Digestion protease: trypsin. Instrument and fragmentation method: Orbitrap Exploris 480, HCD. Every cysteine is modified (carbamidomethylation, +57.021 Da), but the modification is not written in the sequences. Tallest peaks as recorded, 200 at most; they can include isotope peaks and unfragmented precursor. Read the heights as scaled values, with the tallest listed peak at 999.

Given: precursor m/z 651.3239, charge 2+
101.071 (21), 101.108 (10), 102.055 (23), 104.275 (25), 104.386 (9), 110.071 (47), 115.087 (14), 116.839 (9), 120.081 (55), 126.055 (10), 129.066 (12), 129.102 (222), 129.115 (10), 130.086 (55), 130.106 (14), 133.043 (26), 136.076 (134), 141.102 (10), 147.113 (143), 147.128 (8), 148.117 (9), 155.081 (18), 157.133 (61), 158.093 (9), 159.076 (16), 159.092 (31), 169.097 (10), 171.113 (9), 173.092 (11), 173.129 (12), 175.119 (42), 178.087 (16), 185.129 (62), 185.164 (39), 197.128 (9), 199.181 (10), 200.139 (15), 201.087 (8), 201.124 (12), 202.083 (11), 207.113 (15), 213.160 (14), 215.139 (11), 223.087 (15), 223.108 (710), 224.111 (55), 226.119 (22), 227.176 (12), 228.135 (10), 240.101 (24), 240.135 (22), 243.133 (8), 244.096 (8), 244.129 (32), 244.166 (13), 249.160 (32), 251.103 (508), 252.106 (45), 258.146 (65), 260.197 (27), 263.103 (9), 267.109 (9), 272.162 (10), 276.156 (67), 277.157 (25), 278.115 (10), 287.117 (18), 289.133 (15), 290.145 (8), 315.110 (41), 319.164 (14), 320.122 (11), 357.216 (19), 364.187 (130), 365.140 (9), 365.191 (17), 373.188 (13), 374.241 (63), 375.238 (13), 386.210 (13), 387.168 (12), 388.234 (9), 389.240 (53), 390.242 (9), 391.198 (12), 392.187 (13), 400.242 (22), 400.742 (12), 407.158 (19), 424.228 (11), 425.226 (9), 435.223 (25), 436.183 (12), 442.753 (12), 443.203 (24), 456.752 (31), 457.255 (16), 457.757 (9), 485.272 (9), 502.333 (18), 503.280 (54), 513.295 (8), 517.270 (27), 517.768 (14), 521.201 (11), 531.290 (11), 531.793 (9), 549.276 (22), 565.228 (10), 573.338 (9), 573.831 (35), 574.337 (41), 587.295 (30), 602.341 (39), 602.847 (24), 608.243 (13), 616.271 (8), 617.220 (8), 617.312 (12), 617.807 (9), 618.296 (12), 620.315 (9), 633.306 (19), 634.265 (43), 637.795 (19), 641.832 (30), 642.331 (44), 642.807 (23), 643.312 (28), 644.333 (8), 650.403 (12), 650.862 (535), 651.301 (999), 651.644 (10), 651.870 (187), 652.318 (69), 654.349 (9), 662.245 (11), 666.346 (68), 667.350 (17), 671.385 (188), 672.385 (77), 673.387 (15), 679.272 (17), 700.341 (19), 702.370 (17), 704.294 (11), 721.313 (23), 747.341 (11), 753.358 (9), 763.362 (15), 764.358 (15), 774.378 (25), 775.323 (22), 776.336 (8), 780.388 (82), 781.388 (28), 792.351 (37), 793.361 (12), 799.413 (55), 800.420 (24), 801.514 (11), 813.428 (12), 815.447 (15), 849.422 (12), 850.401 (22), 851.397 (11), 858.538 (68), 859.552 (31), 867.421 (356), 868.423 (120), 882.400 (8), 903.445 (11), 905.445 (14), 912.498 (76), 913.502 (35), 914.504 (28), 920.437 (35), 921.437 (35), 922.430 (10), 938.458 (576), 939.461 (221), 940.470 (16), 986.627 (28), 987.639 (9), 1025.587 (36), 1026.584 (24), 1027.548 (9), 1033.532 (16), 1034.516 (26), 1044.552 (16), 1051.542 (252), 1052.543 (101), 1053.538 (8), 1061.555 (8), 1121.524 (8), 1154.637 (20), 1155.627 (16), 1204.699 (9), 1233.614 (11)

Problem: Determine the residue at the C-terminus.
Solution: That is lysine (K).

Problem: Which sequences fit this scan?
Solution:
  SYIASNYENIK (0.99)

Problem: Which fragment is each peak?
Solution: 101.108 Imm-K; 102.055 Imm-E; 129.102 y1-H2O; 130.086 y1-NH3; 130.106 y1-H2O M+1; 136.076 Imm-Y; 147.113 y1; 148.117 y1 M+1; 157.133 int IA-CO; 159.076 int AS; 185.129 int IA; 200.139 int NI-CO; 202.083 int SN; 223.108 a2; 224.111 a2 M+1; 228.135 int NI; 249.160 int YI-CO; 251.103 b2; 252.106 b2 M+1; 260.197 y2; 272.162 int IAS; 277.157 int YI; 278.115 int NY; 357.216 y3-NH3; 364.187 b3; 365.191 b3 M+1; 374.241 y3; 407.158 int NYE; 435.223 b4; 436.183 int ASNY; 485.272 y4-H2O; 503.280 y4; 517.270 y9-H2O^2; 517.768 y9-H2O^2 M+1; 521.201 int NYEN; 642.807 precursor-NH3^2; 643.312 precursor-NH3^2 M+1; 666.346 y5; 667.350 y5 M+1; 763.362 y6-NH3; 764.358 y6-NH3 M+1; 780.388 y6; 781.388 y6 M+1; 850.401 y7-NH3; 867.421 y7; 868.423 y7 M+1; 938.458 y8; 939.461 y8 M+1; 940.470 y8 M+2; 1033.532 y9-H2O; 1034.516 y9-NH3; 1051.542 y9; 1052.543 y9 M+1; 1053.538 y9 M+2

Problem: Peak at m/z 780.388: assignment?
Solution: The ion y6 accounts for m/z 780.388: the last 6 residues (NYENIK), charge 1+.

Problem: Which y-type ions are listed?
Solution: y1, y2, y3, y4, y5, y6, y7, y8 and y9.

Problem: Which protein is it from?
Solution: Glycosyltransferase family 8 protein (DWZ95_00230, A0A415NFK6, Bacteroides intestinalis), residues 178 to 188 (other genes whose proteins hold it: 3).

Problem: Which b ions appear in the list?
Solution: b2, b3 and b4.